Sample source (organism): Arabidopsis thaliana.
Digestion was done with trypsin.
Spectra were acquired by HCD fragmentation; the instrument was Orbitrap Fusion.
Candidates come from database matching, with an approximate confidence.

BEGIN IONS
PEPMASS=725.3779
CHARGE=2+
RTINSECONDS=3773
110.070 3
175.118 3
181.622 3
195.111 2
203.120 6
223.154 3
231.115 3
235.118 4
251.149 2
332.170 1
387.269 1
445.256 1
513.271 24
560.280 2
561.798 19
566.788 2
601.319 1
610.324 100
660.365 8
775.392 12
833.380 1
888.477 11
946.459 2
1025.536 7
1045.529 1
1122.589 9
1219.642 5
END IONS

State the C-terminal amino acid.
R = arginine.

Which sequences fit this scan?
MVPPHIDGSEIVR
Reliability: almost certain
Next best: nothing close

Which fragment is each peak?
610.324 (y11^2), 513.271 (y9^2), 561.798 (y10^2), 775.392 (y7), 888.477 (y8), 1122.589 (y10), 660.365 (y6), 1025.536 (y9), 203.120 (a2), 1219.642 (y11), 235.118 (int PH), 110.070 (imm(H)), 231.115 (b2), 223.154 (int HI-28), 175.118 (y1), 560.280 (int PPHID), 251.149 (int HI), 195.111 (int PP), 445.256 (int PPHI), 387.269 (y3), 601.319 (y11-18^2), 332.170 (int PPH)